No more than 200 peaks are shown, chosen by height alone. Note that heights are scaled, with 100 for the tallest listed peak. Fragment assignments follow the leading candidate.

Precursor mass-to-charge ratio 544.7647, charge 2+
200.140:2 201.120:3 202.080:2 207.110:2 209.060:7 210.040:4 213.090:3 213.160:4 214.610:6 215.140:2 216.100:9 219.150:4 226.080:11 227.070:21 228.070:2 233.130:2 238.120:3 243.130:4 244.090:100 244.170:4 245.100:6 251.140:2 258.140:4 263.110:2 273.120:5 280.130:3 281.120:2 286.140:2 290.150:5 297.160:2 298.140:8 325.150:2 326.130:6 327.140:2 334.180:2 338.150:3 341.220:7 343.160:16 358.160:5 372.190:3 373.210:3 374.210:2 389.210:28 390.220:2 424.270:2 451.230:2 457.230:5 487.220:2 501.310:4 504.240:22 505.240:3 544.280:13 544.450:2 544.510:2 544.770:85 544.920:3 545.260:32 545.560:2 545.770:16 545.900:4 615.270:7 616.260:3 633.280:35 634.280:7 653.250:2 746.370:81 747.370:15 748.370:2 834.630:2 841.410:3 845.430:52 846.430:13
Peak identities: y2 +DR = 290.15 | y3 +V = 389.21 | y4 +D = 504.24 | y5 +E = 633.28 | y6 +L = 746.37 | y7 +V = 845.43 | b2 +DQ = 244.09 | b3 +V = 343.16 | y2-NH3 = 273.12 | y3-NH3 = 372.19 | y4-NH3 = 487.22 | y5-H2O = 615.27 | y5-NH3 = 616.26 | b2-H2O = 226.08 | b2-NH3 = 227.07 | b3-H2O = 325.15 | b3-NH3 = 326.13 | a2 = 216.10 | internal-VL = 213.16 | internal-LED = 358.16 | internal-VLED = 457.23 | y4 M+1 = 505.24 | y5 M+1 = 634.28 | y6 M+1 = 747.37 | y6 M+2 = 748.37 | y7 M+1 = 846.43
Suggested sequence: DQVLEDVDR (confidence 0.99)
Mods: none
Calculated monoisotopic mass: 1087.5146 Da
Mass error: +0.3 ppm
Explained intensity: 63%
Bonds covered: 6 of 8
Protein's organism: Rattus norvegicus
Observed mass: 1087.515 Da

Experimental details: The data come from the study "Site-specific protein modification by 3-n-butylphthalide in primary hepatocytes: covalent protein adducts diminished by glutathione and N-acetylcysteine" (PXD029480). The origin of the sample is Rattus norvegicus. Digestion protease: trypsin. Note that the instrument was Q Exactive HF-X.